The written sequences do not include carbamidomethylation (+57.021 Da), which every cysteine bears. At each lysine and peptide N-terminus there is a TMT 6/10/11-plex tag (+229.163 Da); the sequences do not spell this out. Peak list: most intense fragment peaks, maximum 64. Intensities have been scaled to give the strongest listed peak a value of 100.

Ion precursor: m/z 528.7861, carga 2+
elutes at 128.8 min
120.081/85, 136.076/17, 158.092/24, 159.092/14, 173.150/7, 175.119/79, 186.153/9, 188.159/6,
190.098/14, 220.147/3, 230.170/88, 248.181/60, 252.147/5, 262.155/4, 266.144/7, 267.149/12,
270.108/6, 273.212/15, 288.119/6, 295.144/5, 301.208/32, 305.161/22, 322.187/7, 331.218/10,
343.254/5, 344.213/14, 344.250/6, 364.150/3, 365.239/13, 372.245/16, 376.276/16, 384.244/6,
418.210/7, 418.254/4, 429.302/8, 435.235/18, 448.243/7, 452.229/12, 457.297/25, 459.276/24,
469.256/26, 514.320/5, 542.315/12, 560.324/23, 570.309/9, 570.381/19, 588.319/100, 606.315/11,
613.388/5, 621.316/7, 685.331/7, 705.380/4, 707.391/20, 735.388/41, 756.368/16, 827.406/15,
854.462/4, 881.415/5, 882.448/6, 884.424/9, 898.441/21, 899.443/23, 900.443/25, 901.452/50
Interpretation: AASEFFR (high)
Modified residues: only the fixed ones | Precursor mass error: -2.5 ppm | Backbone bonds with an ion: 6 of 6 | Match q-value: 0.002 | Protein match: Alpha-enolase (ENO1, P06733) | Termini: one end was not made by the enzyme | Stretches of unproven order: none
Fragment ions:
120.081/85 F immonium, 136.076/17 unassigned, 158.092/24 y1-NH3+, 159.092/14 unassigned, 173.150/7 unassigned, 175.119/79 y1+, 186.153/9 unassigned, 188.159/6 unassigned,
190.098/14 unassigned, 220.147/3 unassigned, 230.170/88 tag ion, 248.181/60 unassigned, 252.147/5 unassigned, 262.155/4 unassigned, 266.144/7 unassigned, 267.149/12 FF-CO internal,
270.108/6 ASE-H2O internal, 273.212/15 a1+, 288.119/6 ASE internal, 295.144/5 FF internal, 301.208/32 b1+, 305.161/22 y2-NH3+, 322.187/7 y2+, 331.218/10 unassigned,
343.254/5 unassigned, 344.213/14 unassigned, 344.250/6 a2+, 364.150/3 SEF internal, 365.239/13 unassigned, 372.245/16 b2+, 376.276/16 unassigned, 384.244/6 unassigned,
418.210/7 unassigned, 418.254/4 unassigned, 429.302/8 unassigned, 435.235/18 unassigned, 448.243/7 unassigned, 452.229/12 y3-NH3+, 457.297/25 unassigned, 459.276/24 b3+,
469.256/26 y3+, 514.320/5 unassigned, 542.315/12 unassigned, 560.324/23 a4+, 570.309/9 b4-H2O+, 570.381/19 unassigned, 588.319/100 b4+, 606.315/11 unassigned,
613.388/5 unassigned, 621.316/7 unassigned, 685.331/7 y5+, 705.380/4 unassigned, 707.391/20 a5+, 735.388/41 b5+, 756.368/16 y6+, 827.406/15 unassigned,
854.462/4 a6+, 881.415/5 unassigned, 882.448/6 b6+, 884.424/9 unassigned, 898.441/21 unassigned, 899.443/23 unassigned, 900.443/25 unassigned, 901.452/50 unassigned

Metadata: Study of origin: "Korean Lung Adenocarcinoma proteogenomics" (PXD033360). The analysed material came from Homo sapiens. Sample details: material: lung tissue; clinical group: never-smoker lung adenocarcinoma without EGFR or ALK alteration; extract: tryptic peptides, high-pH reversed-phase fraction, global proteome; fraction: 22. Peptides were produced with trypsin as the protease. Fragmentation by HCD; spectra measured on Q Exactive.